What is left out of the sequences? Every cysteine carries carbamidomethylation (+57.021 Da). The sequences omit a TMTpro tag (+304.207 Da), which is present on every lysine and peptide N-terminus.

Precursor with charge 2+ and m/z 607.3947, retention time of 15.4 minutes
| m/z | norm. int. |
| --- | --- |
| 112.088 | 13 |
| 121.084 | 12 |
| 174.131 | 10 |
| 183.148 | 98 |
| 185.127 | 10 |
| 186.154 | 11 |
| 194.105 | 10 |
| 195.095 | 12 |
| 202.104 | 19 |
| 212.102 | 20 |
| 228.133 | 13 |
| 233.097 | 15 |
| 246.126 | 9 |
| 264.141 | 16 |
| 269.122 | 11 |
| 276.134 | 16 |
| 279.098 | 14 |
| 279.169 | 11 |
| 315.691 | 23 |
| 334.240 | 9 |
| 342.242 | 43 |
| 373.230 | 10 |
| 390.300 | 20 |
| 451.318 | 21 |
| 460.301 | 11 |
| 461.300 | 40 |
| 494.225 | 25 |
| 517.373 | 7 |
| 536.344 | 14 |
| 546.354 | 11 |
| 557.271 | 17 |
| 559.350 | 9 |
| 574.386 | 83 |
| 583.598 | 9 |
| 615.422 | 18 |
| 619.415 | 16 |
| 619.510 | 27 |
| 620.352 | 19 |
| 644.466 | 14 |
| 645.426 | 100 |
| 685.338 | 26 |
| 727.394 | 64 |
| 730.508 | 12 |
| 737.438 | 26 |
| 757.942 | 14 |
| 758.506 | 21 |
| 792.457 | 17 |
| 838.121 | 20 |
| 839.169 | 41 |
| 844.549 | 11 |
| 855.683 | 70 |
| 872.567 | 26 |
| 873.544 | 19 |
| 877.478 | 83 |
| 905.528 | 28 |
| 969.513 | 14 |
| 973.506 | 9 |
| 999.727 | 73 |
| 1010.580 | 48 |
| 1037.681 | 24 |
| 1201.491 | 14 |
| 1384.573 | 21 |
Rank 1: GVLALNPLL [95%]
PTMs: only the fixed ones; Formula: C51[13C]7H101N11[15N]2O14; Cleavages seen: 5 of 8; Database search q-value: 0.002; Protein match: Fucose mutarotase (FUOM, A2VDF0); Residues: 146-154; Observed mass: 1212.775 Da
Identified fragments: 645.426 = b4+; 574.386 = b3+; 342.242 = y3+; 461.300 = b2+; 872.567 = b6+; 758.506 = b5+; 730.508 = a5+; 334.240 = a1+

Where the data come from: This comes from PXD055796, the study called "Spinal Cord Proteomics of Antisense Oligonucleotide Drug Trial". Source species: Homo sapiens. Sample details: run type: fraction series; material: spinal cord tissue; extract: high-pH reversed-phase peptide fraction; fraction: 25. enzyme=trypsin. How were the spectra acquired? On Orbitrap Astral, using HCD.